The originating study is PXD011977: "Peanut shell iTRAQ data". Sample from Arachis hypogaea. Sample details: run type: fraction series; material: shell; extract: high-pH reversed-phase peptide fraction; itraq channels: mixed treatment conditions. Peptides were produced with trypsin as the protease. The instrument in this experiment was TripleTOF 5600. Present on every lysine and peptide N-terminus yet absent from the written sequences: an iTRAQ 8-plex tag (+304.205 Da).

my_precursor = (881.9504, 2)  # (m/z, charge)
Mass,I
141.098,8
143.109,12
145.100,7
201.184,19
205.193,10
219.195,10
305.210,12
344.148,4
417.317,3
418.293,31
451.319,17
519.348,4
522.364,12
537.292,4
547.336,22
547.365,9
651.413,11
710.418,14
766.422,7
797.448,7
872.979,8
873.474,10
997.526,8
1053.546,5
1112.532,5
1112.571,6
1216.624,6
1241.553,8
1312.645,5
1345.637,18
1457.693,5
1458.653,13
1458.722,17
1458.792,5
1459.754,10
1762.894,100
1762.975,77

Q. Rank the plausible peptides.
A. LEYSAEDEAK - high

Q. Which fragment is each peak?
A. 418.293 (b1), 547.336 (b2), 1345.637 (y9), 451.319 (y1), 710.418 (b3), 522.364 (y2), 651.413 (y3), 873.474 (precursor-NH3++), 872.979 (precursor-H2O++), 997.526 (b6), 766.422 (y4), 797.448 (b4), 1216.624 (y8), 1053.546 (y7), 1112.532 (b7), 1312.645 (b9), 519.348 (a2)

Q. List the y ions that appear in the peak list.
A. y1, y2, y3, y4, y7, y8 and y9.

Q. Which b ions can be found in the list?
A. b1, b2, b3, b4, b6, b7 and b9.

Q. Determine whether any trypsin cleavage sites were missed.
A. No site was missed.

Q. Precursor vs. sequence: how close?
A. Error -21.8 ppm vs. calculated m/z 881.9696.